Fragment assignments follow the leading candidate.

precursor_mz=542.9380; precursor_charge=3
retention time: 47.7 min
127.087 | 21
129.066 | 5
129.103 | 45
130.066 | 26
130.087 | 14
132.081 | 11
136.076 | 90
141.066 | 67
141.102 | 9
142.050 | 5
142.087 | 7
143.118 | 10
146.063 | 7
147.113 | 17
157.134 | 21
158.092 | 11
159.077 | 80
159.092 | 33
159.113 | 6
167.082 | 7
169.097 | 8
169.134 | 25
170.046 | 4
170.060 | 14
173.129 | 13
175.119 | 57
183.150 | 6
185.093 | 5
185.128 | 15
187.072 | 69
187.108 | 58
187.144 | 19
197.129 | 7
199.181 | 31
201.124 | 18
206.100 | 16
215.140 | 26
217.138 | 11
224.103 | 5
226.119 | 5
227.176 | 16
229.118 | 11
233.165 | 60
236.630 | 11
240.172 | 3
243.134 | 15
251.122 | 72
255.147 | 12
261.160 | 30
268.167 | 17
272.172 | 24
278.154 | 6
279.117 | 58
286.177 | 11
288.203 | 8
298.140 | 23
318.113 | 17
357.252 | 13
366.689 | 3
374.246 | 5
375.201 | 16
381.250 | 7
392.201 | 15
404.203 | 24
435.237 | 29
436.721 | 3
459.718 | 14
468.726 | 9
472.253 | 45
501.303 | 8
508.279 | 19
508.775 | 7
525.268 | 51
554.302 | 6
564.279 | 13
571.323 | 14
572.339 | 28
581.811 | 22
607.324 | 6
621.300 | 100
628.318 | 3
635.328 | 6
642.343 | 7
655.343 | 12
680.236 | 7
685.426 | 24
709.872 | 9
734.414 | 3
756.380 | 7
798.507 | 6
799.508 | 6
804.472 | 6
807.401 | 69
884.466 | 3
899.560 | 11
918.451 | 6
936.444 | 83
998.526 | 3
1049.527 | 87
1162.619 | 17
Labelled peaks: y1 +R (175.119), y2 +P (272.172), y3 +Y (435.237), y4 +E (564.279), y5 +G (621.300), y6 +K(cm) (807.401), y6++ (404.203), y7 +E (936.444), y7++ (468.726), y8 +L (1049.527), y8++ (525.268), y9 +I (1162.619), y9++ (581.811), y10++ +F (655.343), b2 +GE (187.072), b3 +M (318.113), y1-NH3 (158.092), y2-NH3 (255.147), y7-H2O++ (459.718), a2 (159.077), internal IL-CO (199.181), internal LE-CO (215.140), internal IL (227.176), internal FI-CO (233.165), internal LE (243.134), internal MF-CO (251.122), internal FI (261.160), internal MF (279.117), internal FIL (374.246), internal MFI (392.201), Y immonium (136.076)
Interpretation: GEMFILEK(cm)GEYPR (prob. 75%); alternatively none of these (prob. 25%)
Observed mass: 1625.792 Da

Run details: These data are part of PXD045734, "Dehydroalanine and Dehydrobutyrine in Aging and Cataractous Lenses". The sample comes from Homo sapiens. Sample details: material: lens fiber cells; extract: urea-insoluble fraction; lens region: cortex. The proteins were cleaved with trypsin. Fragmentation by HCD; spectra measured on Q Exactive.